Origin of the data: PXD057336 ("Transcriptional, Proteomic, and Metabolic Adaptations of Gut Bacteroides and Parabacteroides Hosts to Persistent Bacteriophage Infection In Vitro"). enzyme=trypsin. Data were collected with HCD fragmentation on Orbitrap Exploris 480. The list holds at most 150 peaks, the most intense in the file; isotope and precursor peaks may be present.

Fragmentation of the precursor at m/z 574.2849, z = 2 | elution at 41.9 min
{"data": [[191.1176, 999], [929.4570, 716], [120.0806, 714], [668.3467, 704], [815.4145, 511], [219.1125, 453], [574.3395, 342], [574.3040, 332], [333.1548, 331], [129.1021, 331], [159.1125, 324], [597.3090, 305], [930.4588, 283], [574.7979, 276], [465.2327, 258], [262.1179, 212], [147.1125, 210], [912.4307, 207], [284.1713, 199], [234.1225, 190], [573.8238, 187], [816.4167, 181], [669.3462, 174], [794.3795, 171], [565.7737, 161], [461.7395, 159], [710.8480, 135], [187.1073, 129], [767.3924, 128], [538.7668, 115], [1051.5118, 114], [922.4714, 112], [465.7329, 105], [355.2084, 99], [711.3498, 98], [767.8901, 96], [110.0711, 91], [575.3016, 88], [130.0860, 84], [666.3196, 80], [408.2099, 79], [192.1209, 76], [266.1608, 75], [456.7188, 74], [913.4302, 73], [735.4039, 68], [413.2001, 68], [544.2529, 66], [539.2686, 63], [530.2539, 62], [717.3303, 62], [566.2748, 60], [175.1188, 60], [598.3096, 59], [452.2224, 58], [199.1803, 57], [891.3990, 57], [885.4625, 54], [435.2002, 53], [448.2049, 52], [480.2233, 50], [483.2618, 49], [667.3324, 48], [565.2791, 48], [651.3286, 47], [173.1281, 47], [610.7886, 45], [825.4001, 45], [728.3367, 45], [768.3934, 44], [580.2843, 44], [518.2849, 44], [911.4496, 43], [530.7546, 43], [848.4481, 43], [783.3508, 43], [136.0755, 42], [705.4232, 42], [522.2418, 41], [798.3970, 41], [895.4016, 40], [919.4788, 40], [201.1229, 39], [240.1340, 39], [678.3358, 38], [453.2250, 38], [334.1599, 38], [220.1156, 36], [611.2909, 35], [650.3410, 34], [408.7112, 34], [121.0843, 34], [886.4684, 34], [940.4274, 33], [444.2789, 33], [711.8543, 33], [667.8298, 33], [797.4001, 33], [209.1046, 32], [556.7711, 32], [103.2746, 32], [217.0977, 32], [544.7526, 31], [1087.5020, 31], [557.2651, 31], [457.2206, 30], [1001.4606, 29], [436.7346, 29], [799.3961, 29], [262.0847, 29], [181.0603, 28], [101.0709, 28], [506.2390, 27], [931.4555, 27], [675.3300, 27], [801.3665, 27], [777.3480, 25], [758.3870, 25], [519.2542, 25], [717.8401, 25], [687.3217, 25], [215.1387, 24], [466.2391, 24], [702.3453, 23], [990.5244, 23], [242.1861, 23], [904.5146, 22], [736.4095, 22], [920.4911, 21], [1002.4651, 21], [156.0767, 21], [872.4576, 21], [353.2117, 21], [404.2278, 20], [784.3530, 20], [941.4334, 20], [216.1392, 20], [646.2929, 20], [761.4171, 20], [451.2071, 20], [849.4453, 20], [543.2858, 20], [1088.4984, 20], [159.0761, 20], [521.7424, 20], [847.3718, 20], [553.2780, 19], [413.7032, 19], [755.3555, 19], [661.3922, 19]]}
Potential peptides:
- AFNFANQAHK, probability 0.99
Formula: C52H74N16O14
Precursor error: -1.6 ppm
Explained intensity: 61%
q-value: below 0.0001
Assignments:
101.0709  Imm-Q
110.0711  Imm-H
120.0806  Imm-F
121.0843  Imm-F isotope
129.1021  y1-H2O
130.0860  y1-NH3
147.1125  y1
191.1176  a2
192.1209  a2 isotope
209.1046  int. AH
219.1125  b2
220.1156  b2 isotope
234.1225  int. FN-CO
262.1179  int. FN
266.1608  y2-H2O
284.1713  y2
333.1548  b3
334.1599  b3 isotope
355.2084  y3
408.2099  y7²⁺
408.7112  y7²⁺ isotope
451.2071  int. NQAH
456.7188  y8-NH3²⁺
457.2206  y8-NH3²⁺ isotope
465.2327  y8²⁺
465.7329  y8²⁺ isotope
466.2391  y8²⁺ 2nd isotope
480.2233  b4
483.2618  y4
530.2539  y9-NH3²⁺
530.7546  y9-NH3²⁺ isotope
538.7668  y9²⁺
539.2686  y9²⁺ isotope
565.2791  precursor-H2O²⁺
565.7737  precursor-NH3²⁺
566.2748  precursor-NH3²⁺ isotope
580.2843  y5-NH3
597.3090  y5
598.3096  y5 isotope
668.3467  y6
669.3462  y6 isotope
815.4145  y7
816.4167  y7 isotope
847.3718  b8-NH3
912.4307  y8-NH3
913.4302  y8-NH3 isotope
929.4570  y8
930.4588  y8 isotope
931.4555  y8 2nd isotope
1001.4606  b9
1002.4651  b9 isotope